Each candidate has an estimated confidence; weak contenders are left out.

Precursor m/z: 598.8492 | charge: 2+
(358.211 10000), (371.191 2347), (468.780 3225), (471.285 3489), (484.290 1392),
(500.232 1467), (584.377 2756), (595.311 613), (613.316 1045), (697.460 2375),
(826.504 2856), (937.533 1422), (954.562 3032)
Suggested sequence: LEQEILLPNK [99%]
Modified residues: none | Formula: C54H93N13O17 | Precursor error: +2.2 ppm | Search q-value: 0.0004 | Observed mass: 1195.684 Da | Order taken from the database: L1-E2, P8-K10
Ions assigned:
358.211	y3+
471.285	y4+
584.377	y5+
697.460	y6+
826.504	y7+
954.562	y8+
371.191	b3+
500.232	b4+
613.316	b5+
937.533	y8-NH3+
468.780	y8-H2O++
595.311	b5-H2O+

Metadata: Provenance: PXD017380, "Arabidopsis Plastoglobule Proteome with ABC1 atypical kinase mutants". The sample was obtained from Arabidopsis thaliana. Recorded for this sample: strain: Col-0; time: 2.5 weeks growth; medium: soil, 16 hour photoperiod. Peptides were produced with trypsin as the protease. Measured on Q Exactive.